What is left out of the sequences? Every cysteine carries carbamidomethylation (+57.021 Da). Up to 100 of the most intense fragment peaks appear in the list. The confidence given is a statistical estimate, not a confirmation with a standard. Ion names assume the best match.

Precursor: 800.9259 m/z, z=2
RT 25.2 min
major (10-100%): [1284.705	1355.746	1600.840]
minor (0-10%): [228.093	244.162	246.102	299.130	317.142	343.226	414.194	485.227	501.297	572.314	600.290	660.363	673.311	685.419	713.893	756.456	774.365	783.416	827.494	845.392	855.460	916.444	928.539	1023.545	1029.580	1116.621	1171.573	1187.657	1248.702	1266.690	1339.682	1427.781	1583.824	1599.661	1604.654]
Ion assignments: y_2 +PK = 244.162, y_3 +V = 343.226, y_5 +AS = 501.297, y_7 +LA = 685.419, y_8 +A = 756.456, y_9 +A = 827.494, y_10 +T = 928.539, y_11 +T = 1029.580, y_12 +S = 1116.621, y_13 +A = 1187.657, y_14 +P = 1284.705, y_15 +A = 1355.746, y_16 2+ +A = 713.893, b_3 +SSA = 246.102, b_4 +A = 317.142, b_5 +P = 414.194, b_6 +A = 485.227, b_8 +ST = 673.311, b_9 +T = 774.365, b_10 +A = 845.392, b_11 +A = 916.444, b_14 +LAA = 1171.573, y_14-H2O = 1266.690, b_3-H2O = 228.093, b_4-H2O = 299.130, b_16-H2O = 1339.682, precursor = 1600.840
Best match: SSAAPASTTAALAASVPK
Chance of being right: 99%
Lower-ranked matches: -
Mods: none | Molecular formula: C68H117N19O25 | Calculated mass: 1599.8468 Da | Precursor error: -6.0 ppm | Share of listed intensity explained: 91% | Backbone bonds with an ion: 14 of 17 | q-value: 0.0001 | Protein match: AMP-activated protein kinase glycogen-binding domain-containing protein (PDIGIT_LOCUS15635, A0A9W4USU9) | Taxon: Periconia digitata | Observed mass: 1599.837 Da | Residues the ladder does not order: L12-A13, P17-K18

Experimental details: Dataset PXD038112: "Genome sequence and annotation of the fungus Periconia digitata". Sample species: Periconia digitata. Sample conditions: strain: Y3 (CNCM I-4278); material: mycelium. The digestion used trypsin. The experiment used timsTOF Pro as its mass spectrometer.